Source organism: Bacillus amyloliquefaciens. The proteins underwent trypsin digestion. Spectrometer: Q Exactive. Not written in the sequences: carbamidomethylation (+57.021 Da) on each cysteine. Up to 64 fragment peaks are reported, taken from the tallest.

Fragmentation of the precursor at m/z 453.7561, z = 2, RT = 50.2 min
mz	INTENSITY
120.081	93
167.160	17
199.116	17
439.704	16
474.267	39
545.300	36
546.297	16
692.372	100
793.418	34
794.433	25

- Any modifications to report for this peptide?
  Modifications to report: none.

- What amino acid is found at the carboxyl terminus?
  R = arginine.

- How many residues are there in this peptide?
  The peptide has 8 residues.

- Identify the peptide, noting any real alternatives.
  LTFAGIER
Assignment confidence: firm

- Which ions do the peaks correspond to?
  {"imm. F": 120.08, "y4": 474.27, "y5": 545.30, "y6": 692.37, "y7": 793.42}

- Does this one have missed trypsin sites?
  Missed cleavages: none.